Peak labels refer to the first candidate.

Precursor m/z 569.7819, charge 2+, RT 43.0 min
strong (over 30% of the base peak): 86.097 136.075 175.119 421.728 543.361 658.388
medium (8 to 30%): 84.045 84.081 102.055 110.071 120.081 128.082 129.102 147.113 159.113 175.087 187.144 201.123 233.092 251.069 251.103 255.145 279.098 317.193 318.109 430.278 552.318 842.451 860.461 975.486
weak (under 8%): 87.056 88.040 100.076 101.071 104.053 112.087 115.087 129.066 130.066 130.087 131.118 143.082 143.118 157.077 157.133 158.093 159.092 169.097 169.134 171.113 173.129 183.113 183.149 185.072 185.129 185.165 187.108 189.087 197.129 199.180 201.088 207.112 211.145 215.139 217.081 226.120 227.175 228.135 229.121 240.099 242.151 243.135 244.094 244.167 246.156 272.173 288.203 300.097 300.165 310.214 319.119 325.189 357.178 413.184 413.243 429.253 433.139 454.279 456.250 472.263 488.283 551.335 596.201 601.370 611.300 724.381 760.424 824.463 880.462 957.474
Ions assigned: 86.097 imm L/I, 88.040 imm D, 112.087 imm R-NH3, 115.087 int(AA-CO), 136.075 imm Y, 143.082 int(AA), 157.133 int(LA-CO), 158.093 y1-NH3, 159.092 imm W, 175.119 y1, 185.129 int(LA), 199.180 int(LL-CO), 227.175 int(LL), 246.156 y2, 251.103 a2, 279.098 b2, 300.165 y3-NH3, 317.193 y3, 318.109 int(DW(ox)), 421.728 y7-H2O++, 430.278 y4, 543.361 y5, 596.201 b4, 658.388 y6, 842.451 y7-H2O, 860.461 y7, 957.474 y8-H2O, 975.486 y8
Best match: YDW(ox)DLLAAR 90%
Calculated mass: 1137.5455 Da
Mass error: +3.3 ppm
Explained intensity: 53%
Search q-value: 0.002
Organism: Homo sapiens
Order taken from the database: none

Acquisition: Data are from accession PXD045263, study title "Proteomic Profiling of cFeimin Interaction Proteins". Sample: Homo sapiens. Experimental condition: strain: HSkMC; material: skeletal muscle cells; genotype: overexpression of Flag-tagged cFeimin; treatment: adenoviral infection; bait Flag-cFeimin; time: 48 h differentiation; extract: anti-Flag (DYKDDDK) agarose pull-down; fraction: gel region 75-150 kDa. Protein cleavage by trypsin. The mass spectrometer used was Orbitrap Fusion, with HCD as the fragmentation method.